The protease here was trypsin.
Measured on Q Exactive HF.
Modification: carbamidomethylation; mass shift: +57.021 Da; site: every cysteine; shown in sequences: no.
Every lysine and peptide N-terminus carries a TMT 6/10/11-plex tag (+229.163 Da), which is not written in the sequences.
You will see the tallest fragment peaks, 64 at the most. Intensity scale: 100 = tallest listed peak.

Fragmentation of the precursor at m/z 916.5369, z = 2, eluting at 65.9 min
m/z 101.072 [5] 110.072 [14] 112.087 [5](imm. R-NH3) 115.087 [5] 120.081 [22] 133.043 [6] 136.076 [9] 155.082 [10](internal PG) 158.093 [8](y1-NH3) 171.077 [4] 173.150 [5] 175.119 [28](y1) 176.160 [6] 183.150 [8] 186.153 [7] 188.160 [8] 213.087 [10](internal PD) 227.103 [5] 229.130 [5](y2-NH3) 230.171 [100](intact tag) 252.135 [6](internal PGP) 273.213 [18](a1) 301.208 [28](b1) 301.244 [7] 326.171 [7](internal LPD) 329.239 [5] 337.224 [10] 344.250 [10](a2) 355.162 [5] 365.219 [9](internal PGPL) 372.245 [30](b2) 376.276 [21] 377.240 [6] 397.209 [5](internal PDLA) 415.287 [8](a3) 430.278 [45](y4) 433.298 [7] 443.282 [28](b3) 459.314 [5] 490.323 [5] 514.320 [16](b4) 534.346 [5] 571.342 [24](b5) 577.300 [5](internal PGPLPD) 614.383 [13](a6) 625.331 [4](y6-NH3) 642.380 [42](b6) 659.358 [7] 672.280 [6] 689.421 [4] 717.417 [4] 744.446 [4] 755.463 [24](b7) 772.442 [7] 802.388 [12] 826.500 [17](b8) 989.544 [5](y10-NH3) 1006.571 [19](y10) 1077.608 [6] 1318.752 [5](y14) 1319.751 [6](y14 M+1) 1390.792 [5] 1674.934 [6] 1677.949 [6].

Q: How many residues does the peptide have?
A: 18 residues long.

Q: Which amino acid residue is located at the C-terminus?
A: R (arginine).

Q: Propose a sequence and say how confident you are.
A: {"AAAAGALAPGPLPDLAAR": "near certain, 99%"}

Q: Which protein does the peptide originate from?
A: UDP-N-acetylhexosamine pyrophosphorylase-like protein 1 (Uap1l1, Q3TW96), residues 53 to 70.